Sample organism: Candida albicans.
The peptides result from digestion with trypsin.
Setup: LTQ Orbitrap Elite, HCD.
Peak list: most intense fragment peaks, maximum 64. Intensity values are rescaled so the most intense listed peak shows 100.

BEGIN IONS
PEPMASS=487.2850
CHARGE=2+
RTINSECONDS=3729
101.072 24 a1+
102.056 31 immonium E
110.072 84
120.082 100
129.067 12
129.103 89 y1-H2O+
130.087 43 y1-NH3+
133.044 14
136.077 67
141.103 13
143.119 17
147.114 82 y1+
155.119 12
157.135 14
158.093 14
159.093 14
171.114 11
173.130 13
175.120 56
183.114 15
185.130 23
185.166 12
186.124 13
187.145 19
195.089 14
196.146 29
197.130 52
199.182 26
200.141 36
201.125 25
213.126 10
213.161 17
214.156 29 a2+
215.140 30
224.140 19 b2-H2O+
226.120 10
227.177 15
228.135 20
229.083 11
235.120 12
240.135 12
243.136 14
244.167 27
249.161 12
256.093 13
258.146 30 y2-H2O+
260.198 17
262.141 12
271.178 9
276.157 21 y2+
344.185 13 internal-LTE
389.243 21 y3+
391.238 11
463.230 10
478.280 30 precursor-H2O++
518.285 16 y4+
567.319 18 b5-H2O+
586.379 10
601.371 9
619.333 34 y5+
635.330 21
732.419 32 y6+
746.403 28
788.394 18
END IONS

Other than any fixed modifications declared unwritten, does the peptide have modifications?
No, none.

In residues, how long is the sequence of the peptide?
The peptide has 8 residues.

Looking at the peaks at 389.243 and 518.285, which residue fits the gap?
Difference 129.042, in line with glutamate (E) (residue mass 129.043).

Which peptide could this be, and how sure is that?
QLLTEIEK, almost certain, 99%

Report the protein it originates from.
Protein EFR3 (EFR3, Q5APG7), residues 751 to 758.

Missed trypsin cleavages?
The peptide contains none.

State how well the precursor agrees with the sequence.
A theoretical m/z of 487.2819 puts the error at +6.4 ppm.

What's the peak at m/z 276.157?
The m/z 276.157 peak is y2+, meaning the last 2 residues (EK), charge 1+.